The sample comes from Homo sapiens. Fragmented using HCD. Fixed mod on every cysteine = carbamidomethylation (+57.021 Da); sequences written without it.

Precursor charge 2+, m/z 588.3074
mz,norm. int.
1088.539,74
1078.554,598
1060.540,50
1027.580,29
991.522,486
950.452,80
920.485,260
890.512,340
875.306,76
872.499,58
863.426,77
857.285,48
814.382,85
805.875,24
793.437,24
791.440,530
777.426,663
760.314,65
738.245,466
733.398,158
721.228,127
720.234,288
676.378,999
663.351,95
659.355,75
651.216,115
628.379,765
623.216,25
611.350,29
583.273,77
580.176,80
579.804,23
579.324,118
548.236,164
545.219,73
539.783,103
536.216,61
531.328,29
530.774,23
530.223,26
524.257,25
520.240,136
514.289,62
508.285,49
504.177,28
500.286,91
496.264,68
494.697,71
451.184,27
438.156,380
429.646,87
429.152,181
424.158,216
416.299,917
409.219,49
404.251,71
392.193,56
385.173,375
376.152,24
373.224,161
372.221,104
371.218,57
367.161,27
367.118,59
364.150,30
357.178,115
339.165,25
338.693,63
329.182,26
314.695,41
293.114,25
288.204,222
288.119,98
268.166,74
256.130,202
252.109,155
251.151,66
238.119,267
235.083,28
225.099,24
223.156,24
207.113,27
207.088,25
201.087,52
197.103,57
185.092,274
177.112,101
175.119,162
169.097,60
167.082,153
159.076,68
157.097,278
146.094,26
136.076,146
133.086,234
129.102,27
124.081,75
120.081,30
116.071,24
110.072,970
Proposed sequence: PSAEYPDLRK
Conf.: 99%
Chemical formula: C52H82N14O17 | Calculated mass: 1174.5982 Da | Share of listed intensity explained: 42% | Bonds covered: 7 of 9 | Neutral mass: 1174.600 Da | Residues whose order the peaks leave open: L8-K10
Matched peaks: 129.102 is y1-H2O, 136.076 is imm Y, 157.097 is a2, 167.082 is b2-H2O, 185.092 is b2, 238.119 is b3-H2O, 256.130 is b3, 288.119 is internal SAE, 314.695 is y5^2+, 357.178 is a4, 364.150 is internal AEY, 367.161 is b4-H2O, 376.152 is internal YPD, 385.173 is b4, 416.299 is y3, 451.184 is internal SAEY, 496.264 is y8^2+, 520.240 is a5, 530.223 is b5-H2O, 530.774 is y9-H2O^2+, 531.328 is y4, 539.783 is y9^2+, 548.236 is b5, 611.350 is y5-NH3, 628.379 is y5, 760.314 is b7, 791.440 is y6, 920.485 is y7, 991.522 is y8, 1060.540 is y9-H2O, 1078.554 is y9